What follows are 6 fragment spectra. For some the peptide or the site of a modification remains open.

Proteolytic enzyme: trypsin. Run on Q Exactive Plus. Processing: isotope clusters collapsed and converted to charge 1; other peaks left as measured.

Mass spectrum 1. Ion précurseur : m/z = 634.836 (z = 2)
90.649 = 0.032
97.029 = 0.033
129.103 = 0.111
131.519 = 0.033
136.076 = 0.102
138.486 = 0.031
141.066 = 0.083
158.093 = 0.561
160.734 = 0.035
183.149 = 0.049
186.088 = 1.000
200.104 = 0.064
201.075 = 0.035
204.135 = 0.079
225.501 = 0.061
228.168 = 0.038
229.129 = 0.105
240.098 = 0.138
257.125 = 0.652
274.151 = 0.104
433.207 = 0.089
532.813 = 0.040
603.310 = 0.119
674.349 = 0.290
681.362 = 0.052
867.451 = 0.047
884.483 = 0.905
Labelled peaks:
204.14: y2 +GK
433.21: y4 +NN(+0.98)
603.31: y6 +GL
674.35: y7 +A
884.48: y9 +PI
186.09: b2 +NA
257.13: b3 +A
129.10: y1-H2O
867.45: y9-NH3
240.10: b3-NH3
158.09: a2
229.13: a3
200.10: internal AQ
Ranking:
- NAAQPIAGLNN(+0.98)GK (strong)
- NAAQPIAGLN(+0.98)NGK (very weak)
Monoisotopic mass: 1267.6521 Da
Share of listed intensity explained: 85%
Bonds covered: 7 of 12
Residues the ladder does not order: N1-A2, P5-I6, G8-L9, N10-N11, G12-K13

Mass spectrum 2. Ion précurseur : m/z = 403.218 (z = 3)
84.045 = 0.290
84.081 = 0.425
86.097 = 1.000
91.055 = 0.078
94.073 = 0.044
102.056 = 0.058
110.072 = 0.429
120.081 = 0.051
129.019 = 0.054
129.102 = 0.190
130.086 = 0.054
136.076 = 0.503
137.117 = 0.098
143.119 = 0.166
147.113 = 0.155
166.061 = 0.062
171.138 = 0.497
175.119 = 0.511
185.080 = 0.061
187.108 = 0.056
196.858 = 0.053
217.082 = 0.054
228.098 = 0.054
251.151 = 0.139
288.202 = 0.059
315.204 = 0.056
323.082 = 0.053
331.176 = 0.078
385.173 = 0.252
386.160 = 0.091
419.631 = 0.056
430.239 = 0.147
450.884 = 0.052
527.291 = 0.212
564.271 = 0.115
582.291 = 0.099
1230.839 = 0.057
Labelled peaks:
430.24: y4
527.29: y5 +P
251.15: b2 +IH
582.29: b5 +TET
137.12: y1-H2O
564.27: b5-H2O
84.05: Imm-E-H2O
86.10: Imm-L/I
102.06: Imm-E
110.07: Imm-H
Ranking:
- IHTETVPSSTK(+8.01) (moderate)

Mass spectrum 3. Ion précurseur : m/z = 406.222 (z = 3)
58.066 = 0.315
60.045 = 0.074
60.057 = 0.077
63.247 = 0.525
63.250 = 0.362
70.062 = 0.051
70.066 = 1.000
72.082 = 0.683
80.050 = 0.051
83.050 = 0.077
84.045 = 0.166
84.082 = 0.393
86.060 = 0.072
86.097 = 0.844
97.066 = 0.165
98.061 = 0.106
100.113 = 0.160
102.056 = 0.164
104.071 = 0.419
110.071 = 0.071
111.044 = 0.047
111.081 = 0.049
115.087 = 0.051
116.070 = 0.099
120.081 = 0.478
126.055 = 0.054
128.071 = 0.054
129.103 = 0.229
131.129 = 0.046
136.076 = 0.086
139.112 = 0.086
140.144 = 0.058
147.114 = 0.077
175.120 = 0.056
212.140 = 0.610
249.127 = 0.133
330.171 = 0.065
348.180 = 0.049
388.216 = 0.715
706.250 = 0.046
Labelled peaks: no assignments
Ranking: no confident match

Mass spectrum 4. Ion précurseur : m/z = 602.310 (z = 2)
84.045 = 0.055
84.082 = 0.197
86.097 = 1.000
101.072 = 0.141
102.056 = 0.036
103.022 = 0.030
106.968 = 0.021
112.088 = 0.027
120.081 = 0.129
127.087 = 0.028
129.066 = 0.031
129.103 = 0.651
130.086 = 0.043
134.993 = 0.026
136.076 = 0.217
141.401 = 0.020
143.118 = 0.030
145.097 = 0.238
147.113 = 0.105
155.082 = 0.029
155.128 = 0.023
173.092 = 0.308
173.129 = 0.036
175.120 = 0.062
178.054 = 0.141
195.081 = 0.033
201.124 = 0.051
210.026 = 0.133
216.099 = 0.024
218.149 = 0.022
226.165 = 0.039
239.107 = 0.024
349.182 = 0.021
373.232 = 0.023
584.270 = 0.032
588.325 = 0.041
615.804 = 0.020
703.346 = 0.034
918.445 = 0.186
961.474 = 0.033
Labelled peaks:
155.13: y1 +K(+8.01)
226.17: y2 +A
373.23: y3 +F
588.33: y6 +GSA
703.35: y7 +D
918.45: y9 +SQ
173.09: b2 +TA
155.08: b2-H2O
145.10: a2
173.13: internal IS-CO
201.12: internal IS
216.10: internal SQ
84.05: Imm-Q-NH3
86.10: Imm-L/I
101.07: Imm-Q
120.08: Imm-F
Ranking:
- TAISQDGSAFAK(+8.01) (very strong)
Monoisotopic mass: 1202.6023 Da
Share of listed intensity explained: 54%
Bonds covered: 7 of 11
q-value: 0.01
Residues the ladder does not order: T1-A2, S4-Q5, G7-A9

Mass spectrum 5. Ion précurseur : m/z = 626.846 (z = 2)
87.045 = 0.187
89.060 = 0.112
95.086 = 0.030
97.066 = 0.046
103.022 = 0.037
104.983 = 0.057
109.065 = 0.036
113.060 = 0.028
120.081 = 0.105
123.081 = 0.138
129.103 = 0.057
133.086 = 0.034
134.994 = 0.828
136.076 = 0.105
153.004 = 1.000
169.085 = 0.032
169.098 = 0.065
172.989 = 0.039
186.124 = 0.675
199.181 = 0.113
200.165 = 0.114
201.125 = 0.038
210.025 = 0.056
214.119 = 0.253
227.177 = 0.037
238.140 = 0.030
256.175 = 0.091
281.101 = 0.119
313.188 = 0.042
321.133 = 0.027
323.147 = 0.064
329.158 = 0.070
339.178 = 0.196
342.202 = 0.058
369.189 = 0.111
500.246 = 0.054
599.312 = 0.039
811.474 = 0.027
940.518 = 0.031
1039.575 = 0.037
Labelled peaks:
256.18: y2 +TK(+8.01)
500.25: y4 +ED
599.31: y5 +V
811.47: y7 +IV
940.52: y8 +E
1039.58: y9 +V
214.12: b2 +NV
313.19: b3 +V
186.12: a2
342.20: internal VEI
Ranking:
- NVVEIVVEDTK(+8.01) (moderate)

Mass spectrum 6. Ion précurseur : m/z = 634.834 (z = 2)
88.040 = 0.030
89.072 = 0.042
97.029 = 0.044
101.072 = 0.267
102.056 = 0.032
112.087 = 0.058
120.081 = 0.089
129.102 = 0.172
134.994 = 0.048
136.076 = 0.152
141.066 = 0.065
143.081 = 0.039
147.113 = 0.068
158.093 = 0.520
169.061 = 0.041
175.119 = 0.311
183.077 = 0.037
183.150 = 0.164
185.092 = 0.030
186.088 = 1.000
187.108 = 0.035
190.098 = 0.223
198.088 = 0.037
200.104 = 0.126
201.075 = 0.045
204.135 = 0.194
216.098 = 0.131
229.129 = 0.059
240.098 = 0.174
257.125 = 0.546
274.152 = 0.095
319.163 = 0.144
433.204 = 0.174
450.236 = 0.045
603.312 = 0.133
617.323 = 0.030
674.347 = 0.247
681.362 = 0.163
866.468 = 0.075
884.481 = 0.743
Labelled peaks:
147.11: y1 +K
204.14: y2 +G
319.16: y3 +N(+0.98)
433.20: y4 +N
603.31: y6 +GL
674.35: y7 +A
884.48: y9 +PI
186.09: b2 +NA
257.13: b3 +A
129.10: y1-H2O
187.11: y2-NH3
169.06: b2-NH3
240.10: b3-NH3
158.09: a2
229.13: a3
143.08: internal AA
200.10: internal AQ
101.07: Imm-Q
Ranking:
- NAAQPIAGLNN(+0.98)GK (very strong)
Monoisotopic mass: 1267.6521 Da
Share of listed intensity explained: 71%
Bonds covered: 9 of 12
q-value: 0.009
Residues the ladder does not order: N1-A2, P5-I6, G8-L9